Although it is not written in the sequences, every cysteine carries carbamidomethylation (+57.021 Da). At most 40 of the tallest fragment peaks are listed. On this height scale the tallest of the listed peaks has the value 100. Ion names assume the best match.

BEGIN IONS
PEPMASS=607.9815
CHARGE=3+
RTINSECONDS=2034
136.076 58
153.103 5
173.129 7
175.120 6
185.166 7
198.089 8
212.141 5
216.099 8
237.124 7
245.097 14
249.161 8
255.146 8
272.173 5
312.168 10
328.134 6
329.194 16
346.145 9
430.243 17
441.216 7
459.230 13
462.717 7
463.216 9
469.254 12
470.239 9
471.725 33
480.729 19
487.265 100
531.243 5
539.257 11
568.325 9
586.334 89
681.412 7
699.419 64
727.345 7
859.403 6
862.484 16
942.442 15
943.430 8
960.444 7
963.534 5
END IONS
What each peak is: 175.120 (y1) | 272.173 (y2) | 329.194 (y3) | 430.243 (y4) | 487.265 (y5) | 586.334 (y6) | 699.419 (y7) | 862.484 (y8) | 963.534 (y9) | 245.097 (b2) | 346.145 (b3) | 459.230 (b4) | 859.403 (b8) | 960.444 (b9) | 255.146 (y2-17) | 312.168 (y3-17) | 469.254 (y5-18) | 470.239 (y5-17) | 568.325 (y6-18) | 681.412 (y7-18) | 328.134 (b3-18) | 441.216 (b4-18) | 727.345 (b7-18) | 942.442 (b9-18) | 943.430 (b9-17) | 198.089 (internal TN-18) | 216.099 (internal TN) | 136.076 (imm Y)
Matches:
  PM[+15.9949]TLQGTNTYLVGTGPR [99%]
Modifications: oxidation on M2 | Error: +7.4 ppm | Explained intensity: 82% | Cleavages seen: 12 of 16 | Protein: Endoribonuclease LACTB2 (LACTB2, Q53H82) | Observed mass: 1820.923 Da

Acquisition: Taxon: Homo sapiens. Peptides were fragmented with HCD.